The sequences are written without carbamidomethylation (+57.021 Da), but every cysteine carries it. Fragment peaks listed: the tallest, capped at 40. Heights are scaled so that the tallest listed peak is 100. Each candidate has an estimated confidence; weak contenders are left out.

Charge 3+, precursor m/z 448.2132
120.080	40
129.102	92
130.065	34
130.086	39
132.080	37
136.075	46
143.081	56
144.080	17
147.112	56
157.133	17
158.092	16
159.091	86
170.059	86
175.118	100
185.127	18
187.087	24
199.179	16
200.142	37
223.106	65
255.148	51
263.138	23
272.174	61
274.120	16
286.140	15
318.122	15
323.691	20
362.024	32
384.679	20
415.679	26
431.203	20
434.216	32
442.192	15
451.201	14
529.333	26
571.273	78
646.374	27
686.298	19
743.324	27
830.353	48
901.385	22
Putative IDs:
1) WLAAASGN(deam)HCVR: 0.99
Mods: deamidation on N8
Error: -5.2 ppm
Share of listed intensity explained: 38%
Backbone bonds with an ion: 7 of 11
Protein: Midasin (Mdn1, A2ANY6)
Taxon: Mus musculus
Observed mass: 1341.618 Da
Residues whose order the peaks leave open: W1-A4, C10-V11
Assignments:
y1+: 175.118
imm. W: 159.091
y4+: 571.273
a2+: 272.174
y7+: 830.353
y3+: 434.216
y6+: 743.324
y7++: 415.679
y8+: 901.385
y5+: 686.298
y1-NH3+: 158.092
y8-H2O++: 442.192
y4++: 286.140
y8++: 451.201

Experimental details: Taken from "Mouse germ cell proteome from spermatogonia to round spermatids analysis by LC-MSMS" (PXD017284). The sample material stems from Mus musculus. Conditions of this sample: material: male germ cells; fraction: fraction 3. Cleaved with trypsin. Spectra from Q Exactive HF, fragmentation method HCD.